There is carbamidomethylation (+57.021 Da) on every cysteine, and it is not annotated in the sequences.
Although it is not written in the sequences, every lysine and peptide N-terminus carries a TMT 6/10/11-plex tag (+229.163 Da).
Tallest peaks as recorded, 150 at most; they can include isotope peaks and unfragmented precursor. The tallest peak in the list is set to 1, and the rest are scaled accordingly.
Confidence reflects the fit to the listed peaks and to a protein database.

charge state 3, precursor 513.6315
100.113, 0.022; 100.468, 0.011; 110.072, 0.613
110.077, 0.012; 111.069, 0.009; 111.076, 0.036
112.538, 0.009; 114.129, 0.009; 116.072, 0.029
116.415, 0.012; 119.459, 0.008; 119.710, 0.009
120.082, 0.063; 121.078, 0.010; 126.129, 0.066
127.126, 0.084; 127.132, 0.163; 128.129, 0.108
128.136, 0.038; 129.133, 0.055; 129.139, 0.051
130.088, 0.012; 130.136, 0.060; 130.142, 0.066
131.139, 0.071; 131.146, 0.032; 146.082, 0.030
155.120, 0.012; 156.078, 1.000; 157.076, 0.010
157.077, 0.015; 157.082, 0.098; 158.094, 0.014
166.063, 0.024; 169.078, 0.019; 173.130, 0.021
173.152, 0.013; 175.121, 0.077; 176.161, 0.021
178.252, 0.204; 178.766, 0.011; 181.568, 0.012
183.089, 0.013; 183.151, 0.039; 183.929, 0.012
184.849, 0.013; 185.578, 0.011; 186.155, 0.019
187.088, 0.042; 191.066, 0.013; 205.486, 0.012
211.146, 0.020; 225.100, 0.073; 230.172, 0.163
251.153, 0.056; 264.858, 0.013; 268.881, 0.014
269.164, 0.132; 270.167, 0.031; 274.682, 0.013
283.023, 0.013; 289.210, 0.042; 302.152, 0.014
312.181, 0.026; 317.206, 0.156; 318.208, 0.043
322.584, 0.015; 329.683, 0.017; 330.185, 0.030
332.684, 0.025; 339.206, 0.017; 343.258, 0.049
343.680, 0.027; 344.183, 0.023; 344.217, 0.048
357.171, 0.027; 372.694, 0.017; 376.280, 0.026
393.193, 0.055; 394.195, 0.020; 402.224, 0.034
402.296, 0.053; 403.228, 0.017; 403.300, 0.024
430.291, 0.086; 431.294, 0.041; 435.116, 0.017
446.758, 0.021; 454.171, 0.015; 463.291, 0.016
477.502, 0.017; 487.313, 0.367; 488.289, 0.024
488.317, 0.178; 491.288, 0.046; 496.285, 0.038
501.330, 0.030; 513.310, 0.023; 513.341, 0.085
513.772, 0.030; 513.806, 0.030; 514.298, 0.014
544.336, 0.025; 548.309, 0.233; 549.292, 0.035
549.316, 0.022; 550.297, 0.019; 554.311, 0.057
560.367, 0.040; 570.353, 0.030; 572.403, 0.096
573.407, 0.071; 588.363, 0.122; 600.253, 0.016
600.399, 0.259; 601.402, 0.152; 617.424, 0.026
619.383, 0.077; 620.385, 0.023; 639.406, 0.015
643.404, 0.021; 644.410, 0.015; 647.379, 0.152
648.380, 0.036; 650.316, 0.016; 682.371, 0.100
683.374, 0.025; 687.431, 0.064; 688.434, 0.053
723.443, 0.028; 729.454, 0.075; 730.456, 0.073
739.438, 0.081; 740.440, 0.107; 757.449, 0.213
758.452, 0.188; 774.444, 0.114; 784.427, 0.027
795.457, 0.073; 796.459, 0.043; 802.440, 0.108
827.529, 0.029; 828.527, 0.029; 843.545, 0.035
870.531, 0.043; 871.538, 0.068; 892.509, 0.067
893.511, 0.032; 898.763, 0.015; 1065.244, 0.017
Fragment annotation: 175.121 = y1; 312.181 = y2; 554.311 = y4; 682.371 = y5; 795.457 = y6; 892.509 = y7; 446.758 = y7 2+; 344.217 = b1; 491.288 = b2; 548.309 = b3; 647.379 = b4; 158.094 = y1-NH3; 332.684 = y5-H2O 2+; 463.291 = a2; 619.383 = a4; 339.206 = internal-PLQ; 110.072 = Imm-H; 120.082 = Imm-F; 230.172 = whole tag; 126.129 = tag reporter; 127.126 = tag reporter; 127.132 = tag reporter; 128.129 = tag reporter; 128.136 = tag reporter; 129.133 = tag reporter; 129.139 = tag reporter; 130.136 = tag reporter; 130.142 = tag reporter; 131.139 = tag reporter; 131.146 = tag reporter; 111.076 = Imm-H iso1; 549.316 = b3 iso1; 620.385 = a4 iso1; 648.380 = b4 iso1; 683.374 = y5 iso1; 796.459 = y6 iso1; 893.511 = y7 iso1
First choice: NFGVPLQEIHR
Conf.: 99%
Alternative assignments: none found
Modifications: only the fixed ones | Formula: C67[13C]4H112N19[15N]O18 | Theoretical neutral mass: 1537.8568 Da | Mass error: +10.3 ppm | Share of listed intensity explained: 32% | Backbone bonds with an ion: 9 of 10 | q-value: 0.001 | Protein match: ABC transporter related (Dhaf_3888, B8FSB6) | Position in protein: 113-123 | Taxon: Desulfitobacterium hafniense | Measured neutral mass: 1537.873 Da | Residues whose order the peaks leave open: E8-I9

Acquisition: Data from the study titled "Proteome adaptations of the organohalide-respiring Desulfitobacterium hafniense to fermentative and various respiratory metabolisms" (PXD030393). The sample material stems from Desulfitobacterium hafniense DCB-2. The sample: strain: DCB-2; material: cells; extract: OFF-Gel peptide fraction; fraction: 10. For digestion, trypsin was used. The measurements used Orbitrap Fusion Lumos as the mass spectrometer and HCD for fragmentation.